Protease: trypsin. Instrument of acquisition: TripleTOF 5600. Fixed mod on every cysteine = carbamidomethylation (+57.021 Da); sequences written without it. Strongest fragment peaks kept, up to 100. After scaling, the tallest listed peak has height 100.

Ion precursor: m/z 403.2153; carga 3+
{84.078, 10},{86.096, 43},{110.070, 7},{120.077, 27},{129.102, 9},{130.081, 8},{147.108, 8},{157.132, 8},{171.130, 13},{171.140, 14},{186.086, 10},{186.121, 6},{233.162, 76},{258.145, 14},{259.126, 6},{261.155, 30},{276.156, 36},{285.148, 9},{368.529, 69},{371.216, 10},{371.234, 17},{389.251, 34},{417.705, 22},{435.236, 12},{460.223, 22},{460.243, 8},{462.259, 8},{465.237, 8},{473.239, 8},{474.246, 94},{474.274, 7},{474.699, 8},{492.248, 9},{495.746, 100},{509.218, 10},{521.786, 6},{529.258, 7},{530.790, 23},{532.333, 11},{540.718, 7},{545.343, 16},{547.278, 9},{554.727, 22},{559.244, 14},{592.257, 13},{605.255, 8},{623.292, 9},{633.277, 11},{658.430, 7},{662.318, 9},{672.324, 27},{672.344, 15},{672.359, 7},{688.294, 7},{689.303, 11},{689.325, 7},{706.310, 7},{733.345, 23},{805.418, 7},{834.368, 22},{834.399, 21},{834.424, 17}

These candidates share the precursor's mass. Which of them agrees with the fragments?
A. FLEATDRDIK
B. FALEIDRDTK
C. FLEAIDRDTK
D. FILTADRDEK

FILTADRDEK, labeled D. Matching b and y ions: 3 for A, 1 for B, 3 for C and 9 for D.

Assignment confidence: high, 99%
Interpreted peaks:
m/z 276.16: y2+
m/z 547.28: y4+
m/z 662.32: y5+
m/z 733.35: y6+
m/z 834.40: y7+
m/z 417.71: y7++
m/z 474.25: y8++
m/z 530.79: y9++
m/z 261.16: b2+
m/z 129.10: y1-H2O+
m/z 258.15: y2-H2O+
m/z 259.13: y2-NH3+
m/z 465.24: y8-H2O++
m/z 521.79: y9-H2O++
m/z 233.16: a2+
m/z 86.10: immonium L/I